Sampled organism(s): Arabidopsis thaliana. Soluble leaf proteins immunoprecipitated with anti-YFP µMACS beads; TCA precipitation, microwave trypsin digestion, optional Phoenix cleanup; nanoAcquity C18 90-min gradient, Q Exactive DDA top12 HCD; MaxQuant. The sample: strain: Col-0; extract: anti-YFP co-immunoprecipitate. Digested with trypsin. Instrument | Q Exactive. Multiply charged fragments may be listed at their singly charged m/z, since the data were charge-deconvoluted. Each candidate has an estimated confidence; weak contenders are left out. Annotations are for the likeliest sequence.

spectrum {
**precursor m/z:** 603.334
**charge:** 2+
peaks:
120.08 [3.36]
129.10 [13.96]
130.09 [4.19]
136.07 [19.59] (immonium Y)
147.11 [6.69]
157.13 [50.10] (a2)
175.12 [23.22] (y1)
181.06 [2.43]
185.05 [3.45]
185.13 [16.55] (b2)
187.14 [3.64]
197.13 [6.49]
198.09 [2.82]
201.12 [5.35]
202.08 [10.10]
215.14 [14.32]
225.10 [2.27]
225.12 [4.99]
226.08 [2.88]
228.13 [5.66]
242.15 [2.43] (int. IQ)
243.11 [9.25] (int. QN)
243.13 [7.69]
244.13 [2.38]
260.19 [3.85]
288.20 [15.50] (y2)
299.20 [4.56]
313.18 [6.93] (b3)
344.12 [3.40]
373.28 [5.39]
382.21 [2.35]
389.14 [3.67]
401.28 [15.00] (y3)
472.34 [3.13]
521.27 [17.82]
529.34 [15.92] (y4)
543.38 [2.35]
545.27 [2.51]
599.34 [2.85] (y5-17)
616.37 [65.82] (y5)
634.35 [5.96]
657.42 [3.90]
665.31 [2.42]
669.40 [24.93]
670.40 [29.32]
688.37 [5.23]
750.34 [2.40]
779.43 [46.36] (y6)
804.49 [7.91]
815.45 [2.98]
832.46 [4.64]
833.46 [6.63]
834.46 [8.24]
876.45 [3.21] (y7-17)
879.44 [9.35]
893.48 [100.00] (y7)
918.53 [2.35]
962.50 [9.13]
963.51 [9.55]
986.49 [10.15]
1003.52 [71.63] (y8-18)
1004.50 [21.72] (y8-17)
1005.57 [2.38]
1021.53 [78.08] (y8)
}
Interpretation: AIQNYSQILR [0.99]
Formula: C53H88N16O16 | Theoretical neutral mass: 1204.6564 Da | Intensity explained: 65% | Bond coverage: 8 of 9 | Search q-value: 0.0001 | Order taken from the database: A1-I2